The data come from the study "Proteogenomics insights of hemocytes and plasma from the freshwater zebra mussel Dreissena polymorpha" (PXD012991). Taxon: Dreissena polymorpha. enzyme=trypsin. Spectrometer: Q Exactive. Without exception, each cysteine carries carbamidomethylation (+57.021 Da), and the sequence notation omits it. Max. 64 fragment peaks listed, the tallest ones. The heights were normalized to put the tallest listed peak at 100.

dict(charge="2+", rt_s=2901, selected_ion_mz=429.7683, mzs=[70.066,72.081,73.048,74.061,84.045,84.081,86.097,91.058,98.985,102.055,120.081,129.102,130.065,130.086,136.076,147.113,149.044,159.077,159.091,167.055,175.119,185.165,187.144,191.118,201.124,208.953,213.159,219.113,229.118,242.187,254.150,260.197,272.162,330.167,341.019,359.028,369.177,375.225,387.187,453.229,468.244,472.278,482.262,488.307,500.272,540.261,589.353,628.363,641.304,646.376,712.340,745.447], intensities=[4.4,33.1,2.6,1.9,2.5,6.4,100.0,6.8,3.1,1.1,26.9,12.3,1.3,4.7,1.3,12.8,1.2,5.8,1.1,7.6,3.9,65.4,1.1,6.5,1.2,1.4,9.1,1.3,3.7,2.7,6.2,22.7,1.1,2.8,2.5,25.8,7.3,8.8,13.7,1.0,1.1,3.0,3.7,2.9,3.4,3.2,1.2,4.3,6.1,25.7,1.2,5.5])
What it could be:
1) LVGTIDLK [0.99]
Modifications: none | Elemental formula: C39H71N9O12 | Matched intensity: 73% | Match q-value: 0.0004 | Precursor neutral mass: 857.522 Da | Stretches of unproven order: none
Identified fragments: 147.113: y1; 260.197: y2; 375.225: y3; 488.307: y4; 589.353: y5; 646.376: y6; 745.447: y7; 213.159: b2; 129.102: y1-18; 130.086: y1-17; 628.363: y6-18; 185.165: a2; 242.187: a3; 159.077: int(GT); 201.124: int(ID-28); 229.118: int(ID); 254.150: int(GTI-18); 272.162: int(GTI); 330.167: int(TID); 387.187: int(GTID); 72.081: immonium V; 74.061: immonium T; 84.081: immonium K-17; 86.097: immonium L/I